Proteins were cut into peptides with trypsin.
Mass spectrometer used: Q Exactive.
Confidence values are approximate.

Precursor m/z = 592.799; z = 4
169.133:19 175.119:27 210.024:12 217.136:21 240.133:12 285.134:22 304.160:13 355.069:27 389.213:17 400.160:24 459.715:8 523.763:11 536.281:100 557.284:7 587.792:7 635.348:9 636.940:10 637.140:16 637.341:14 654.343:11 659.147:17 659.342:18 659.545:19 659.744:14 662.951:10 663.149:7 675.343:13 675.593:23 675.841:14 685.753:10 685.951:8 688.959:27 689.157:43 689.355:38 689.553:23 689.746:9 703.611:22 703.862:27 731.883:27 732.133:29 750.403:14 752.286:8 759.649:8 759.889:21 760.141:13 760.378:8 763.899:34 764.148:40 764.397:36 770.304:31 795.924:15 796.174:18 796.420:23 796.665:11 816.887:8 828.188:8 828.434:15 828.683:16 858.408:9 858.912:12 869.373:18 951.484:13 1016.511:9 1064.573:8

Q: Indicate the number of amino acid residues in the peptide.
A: It contains 21 residues.

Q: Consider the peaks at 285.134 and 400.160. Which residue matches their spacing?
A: The two peaks differ by 115.026; this matches aspartate (D), residue mass 115.027.

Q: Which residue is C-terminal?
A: Arginine, R.

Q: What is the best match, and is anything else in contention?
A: FHDPDSAVVAQHLTNTVFVDR (prob. 0.99)

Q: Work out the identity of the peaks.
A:
ion	m/z
y4	536.281
b7	770.304
y1	175.119
b3	400.160
b2	285.134
b8	869.373
y3	389.213
y13++	750.403
y8	951.484
b16-H2O++ iso1	858.912
b16-H2O++	858.408
y5	635.348
y9	1064.573
b15++	816.887

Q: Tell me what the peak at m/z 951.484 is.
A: m/z 951.484 represents y8, namely the last 8 residues (TNTVFVDR), charge 1+.